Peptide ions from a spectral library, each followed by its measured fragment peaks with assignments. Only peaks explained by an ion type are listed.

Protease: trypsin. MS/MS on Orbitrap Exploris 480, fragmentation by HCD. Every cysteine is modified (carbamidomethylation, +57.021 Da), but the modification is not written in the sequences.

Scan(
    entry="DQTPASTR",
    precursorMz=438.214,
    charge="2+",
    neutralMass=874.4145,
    masses=[101.071, 158.092, 175.119, 216.098, 226.082, 227.066, 244.093, 266.147, 276.167, 307.667, 328.114, 345.141, 434.236, 531.288, 615.310, 632.336],
    heights=[6, 5, 32, 5, 6, 10, 47, 19, 6, 10, 5, 11, 11, 100, 5, 39],
    annotation=["imm. Q", "y1-NH3", "y1", "a2", "b2-H2O", "b2-NH3", "b2", "y5++", "y2", "y6-H2O++", "b3-NH3", "b3", "y4", "y5", "y6-NH3", "y6"]
)
How sure: 98%

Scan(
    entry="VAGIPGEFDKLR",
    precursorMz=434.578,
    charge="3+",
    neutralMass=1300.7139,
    masses=[120.081, 143.118, 171.113, 175.119, 228.134, 242.150, 268.165, 284.124, 313.223, 341.218, 416.298, 432.733, 481.258, 678.394, 807.434, 864.456, 961.510],
    heights=[14, 36, 19, 14, 9, 9, 6, 5, 7, 6, 6, 5, 100, 8, 5, 21, 27],
    annotation=["imm. F", "a2", "b2", "y1", "b3", "int. AGI", "int. GIP", "int. PGE", "a4", "b4", "y3", "y7++", "y8++", "y5", "y6", "y7", "y8"]
)
How sure: 99%

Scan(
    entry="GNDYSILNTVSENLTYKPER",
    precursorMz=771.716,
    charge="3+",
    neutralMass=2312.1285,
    masses=[136.076, 172.072, 175.119, 287.099, 401.214, 529.314, 775.895, 823.928, 832.436, 888.978, 932.495, 1020.552, 1236.622],
    heights=[100, 41, 81, 61, 75, 45, 60, 24, 85, 30, 44, 24, 68],
    annotation=["imm. Y", "b2", "y1", "b3", "y3", "y4", "y13++", "y14-NH3++", "y14++", "y15++", "y16++", "y8", "y10"]
)
How sure: 99%

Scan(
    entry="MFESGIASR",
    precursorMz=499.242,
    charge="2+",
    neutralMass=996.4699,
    masses=[102.055, 104.053, 120.081, 158.092, 175.119, 189.087, 217.082, 249.123, 251.121, 262.151, 277.118, 279.116, 316.161, 333.188, 408.159, 424.717, 446.271, 503.294, 590.326, 701.358, 719.368, 866.436],
    heights=[6, 39, 38, 2, 14, 4, 2, 9, 98, 3, 10, 23, 3, 12, 6, 3, 5, 20, 61, 13, 100, 39],
    annotation=["imm. E", "imm. M", "imm. F", "y1-NH3", "y1", "int. ES-CO", "int. ES", "int. FE-CO", "a2", "y2", "int. FE", "b2", "y3-NH3", "y3", "b3", "y8-H2O++", "y4", "y5", "y6", "y7-H2O", "y7", "y8"]
)
How sure: 99%